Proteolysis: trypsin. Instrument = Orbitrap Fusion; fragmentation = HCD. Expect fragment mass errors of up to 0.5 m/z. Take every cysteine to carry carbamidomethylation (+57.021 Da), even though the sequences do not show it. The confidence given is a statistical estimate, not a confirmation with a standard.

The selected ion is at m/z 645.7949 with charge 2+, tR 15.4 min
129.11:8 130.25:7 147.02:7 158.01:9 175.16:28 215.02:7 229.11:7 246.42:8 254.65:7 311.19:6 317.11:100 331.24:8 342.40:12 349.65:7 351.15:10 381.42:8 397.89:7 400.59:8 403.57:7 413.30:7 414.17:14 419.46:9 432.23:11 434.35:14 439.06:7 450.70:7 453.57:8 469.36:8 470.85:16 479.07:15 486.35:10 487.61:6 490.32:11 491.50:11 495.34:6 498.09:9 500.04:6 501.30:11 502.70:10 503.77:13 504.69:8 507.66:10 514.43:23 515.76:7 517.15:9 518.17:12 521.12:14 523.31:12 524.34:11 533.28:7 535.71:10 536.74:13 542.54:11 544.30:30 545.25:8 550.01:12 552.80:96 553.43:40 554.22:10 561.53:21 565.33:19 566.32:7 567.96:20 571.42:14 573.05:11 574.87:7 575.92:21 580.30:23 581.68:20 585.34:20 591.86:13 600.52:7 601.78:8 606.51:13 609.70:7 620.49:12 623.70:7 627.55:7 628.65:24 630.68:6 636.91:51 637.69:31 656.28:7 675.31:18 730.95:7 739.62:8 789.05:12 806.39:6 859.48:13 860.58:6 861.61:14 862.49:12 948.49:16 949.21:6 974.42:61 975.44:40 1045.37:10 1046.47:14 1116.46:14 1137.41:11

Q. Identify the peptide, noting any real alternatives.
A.
1. ADRSWNEDAAR (99%)

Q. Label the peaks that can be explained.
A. 175.16 [y1] | 229.11 [y2-NH3] | 317.11 [y3] | 413.30 [b4-NH3] | 432.23 [y4] | 552.80 [y9²⁺] | 636.91 [precursor-H2O²⁺] | 675.31 [y6] | 859.48 [b7] | 860.58 [b7 13C] | 948.49 [y8] | 974.42 [b8] | 975.44 [b8 13C] | 1045.37 [b9] | 1116.46 [b10]

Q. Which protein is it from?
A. Co-chaperone YbbN (BK022_18670, A0A1S1P6F6), residues 262 to 272; number of other genes with the same peptide: 1.

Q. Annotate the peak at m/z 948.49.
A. The ion y8 accounts for m/z 948.49: the last 8 residues (SWNEDAAR), charge 1+.

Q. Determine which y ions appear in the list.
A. y1, y3, y4, y6, y8 and y9.